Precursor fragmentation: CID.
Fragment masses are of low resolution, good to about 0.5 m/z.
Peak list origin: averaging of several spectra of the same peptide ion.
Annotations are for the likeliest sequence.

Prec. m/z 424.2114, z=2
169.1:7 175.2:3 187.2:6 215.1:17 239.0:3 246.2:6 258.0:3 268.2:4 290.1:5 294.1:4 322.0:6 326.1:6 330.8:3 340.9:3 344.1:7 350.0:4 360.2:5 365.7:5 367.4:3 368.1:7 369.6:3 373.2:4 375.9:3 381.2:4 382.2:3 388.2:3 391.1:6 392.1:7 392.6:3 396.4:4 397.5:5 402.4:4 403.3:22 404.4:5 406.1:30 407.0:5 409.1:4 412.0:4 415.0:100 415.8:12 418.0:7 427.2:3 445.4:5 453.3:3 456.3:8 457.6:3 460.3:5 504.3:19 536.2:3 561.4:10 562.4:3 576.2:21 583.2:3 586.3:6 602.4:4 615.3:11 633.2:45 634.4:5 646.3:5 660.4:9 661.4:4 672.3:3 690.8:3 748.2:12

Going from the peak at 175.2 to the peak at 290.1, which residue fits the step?
A residue mass of 115.0, that of aspartate (D), matches the observed gap of 114.9.

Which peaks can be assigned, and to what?
175.2 (y1 +R), 290.1 (y2 +D), 403.3 (y3 +L), 504.3 (y4 +T), 633.2 (y5 +E), 748.2 (y6 +D), 215.1 (b2 +VD), 344.1 (b3 +E), 615.3 (y5-H2O), 326.1 (b3-H2O), 427.2 (b4-H2O), 415.0 (precursor-H2O++), 404.4 (y3 isotope)

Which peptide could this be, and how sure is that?
VDETLDR
Conf.: very high

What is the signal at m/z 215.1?
The ion at m/z 215.1 is b2, corresponding to the first 2 residues (VD), charge 1+.

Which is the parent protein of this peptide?
DNA replication licensing factor mcm4 (mcm4, P29458), residues 689 to 695.